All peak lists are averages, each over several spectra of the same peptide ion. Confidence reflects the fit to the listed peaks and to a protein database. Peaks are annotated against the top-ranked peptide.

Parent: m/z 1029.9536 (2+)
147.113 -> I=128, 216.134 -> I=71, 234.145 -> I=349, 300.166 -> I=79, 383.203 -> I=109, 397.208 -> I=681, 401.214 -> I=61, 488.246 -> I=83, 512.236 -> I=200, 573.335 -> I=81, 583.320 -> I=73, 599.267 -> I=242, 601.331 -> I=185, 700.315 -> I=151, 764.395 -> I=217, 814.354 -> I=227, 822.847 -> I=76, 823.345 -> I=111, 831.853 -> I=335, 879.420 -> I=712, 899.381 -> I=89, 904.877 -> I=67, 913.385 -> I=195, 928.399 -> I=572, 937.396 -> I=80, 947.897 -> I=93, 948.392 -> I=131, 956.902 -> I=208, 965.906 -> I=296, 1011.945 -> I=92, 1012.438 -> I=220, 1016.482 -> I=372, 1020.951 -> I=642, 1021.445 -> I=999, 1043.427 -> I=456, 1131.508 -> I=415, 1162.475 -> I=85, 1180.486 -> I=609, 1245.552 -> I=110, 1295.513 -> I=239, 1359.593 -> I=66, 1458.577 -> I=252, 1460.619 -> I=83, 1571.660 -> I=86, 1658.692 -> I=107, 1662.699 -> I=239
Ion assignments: 147.11 -> y1, 216.13 -> y2-H2O, 234.15 -> y2, 300.17 -> b3, 383.20 -> b4-H2O, 397.21 -> y3, 401.21 -> b4, 488.25 -> b5, 512.24 -> y4, 573.34 -> a6, 583.32 -> b6-H2O, 599.27 -> y5, 601.33 -> b6, 700.32 -> y6, 764.40 -> b7, 814.35 -> y7, 822.85 -> b15-H2O++, 823.35 -> b15-NH3++, 831.85 -> b15++, 879.42 -> b8, 904.88 -> b16-NH3++, 913.39 -> b16++, 928.40 -> y8, 937.40 -> y16++, 947.90 -> b17-H2O++, 948.39 -> b17-NH3++, 956.90 -> b17++, 965.91 -> y17++, 1016.48 -> b9, 1020.95 -> p-H2O++, 1021.45 -> p-NH3++, 1043.43 -> y9, 1131.51 -> b10, 1162.48 -> y10-H2O, 1180.49 -> y10, 1245.55 -> b11, 1295.51 -> y11, 1359.59 -> b12, 1458.58 -> y12, 1571.66 -> y13, 1658.69 -> y14, 1662.70 -> b15
Best hit: KGNTSLYDHN[Deamidated]NNTSDYSK
ID confidence: 98%
Molecular formula: C85H127N25O35 | Backbone bonds with an ion: 17 of 17 | Stretches of unproven order: none

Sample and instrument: Taxonomy: Escherichia coli. Fragmentation method: HCD.